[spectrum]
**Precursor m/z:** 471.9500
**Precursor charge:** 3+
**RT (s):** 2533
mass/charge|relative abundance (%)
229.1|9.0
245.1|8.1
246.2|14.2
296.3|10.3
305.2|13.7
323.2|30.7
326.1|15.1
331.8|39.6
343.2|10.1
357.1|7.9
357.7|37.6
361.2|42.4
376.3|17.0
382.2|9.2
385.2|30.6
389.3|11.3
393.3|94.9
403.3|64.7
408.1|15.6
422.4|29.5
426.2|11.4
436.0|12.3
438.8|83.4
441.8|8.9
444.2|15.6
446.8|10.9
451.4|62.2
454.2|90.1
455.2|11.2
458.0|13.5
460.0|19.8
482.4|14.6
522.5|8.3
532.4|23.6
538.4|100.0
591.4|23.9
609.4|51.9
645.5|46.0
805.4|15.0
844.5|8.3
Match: [TMTpro]-VQLC[Carbamidomethyl]ASK[TMTpro]
Confidence in the match: 99%
Alternative assignments: none
Formula: C49[13C]14H110N12[15N]4O17S; Error: -1.8 ppm; Intensity explained: 47%; Backbone bonds with an ion: 5 of 6
Fragment assignments:
a1 or y4-H2O++	376.3
y4++	385.2
b4++	403.3
b5++	438.8
y5++	441.8
y1	451.4
b6++	482.4
b2	532.4
y2	538.4
y3-H2O	591.4
y3	609.4
b3	645.5
b4	805.4

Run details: The sample under study is from Homo sapiens. Recorded for this sample: strain: HEK293T; material: cell lysate, soluble fraction after heating; treatment: thermal gradient 42-62 °C (PISA); fraction: 2. Digestion protease: trypsin. Note that the data were acquired on Orbitrap Eclipse with CID fragmentation. Low-resolution MS/MS; allow 0.5 m/z on fragment masses.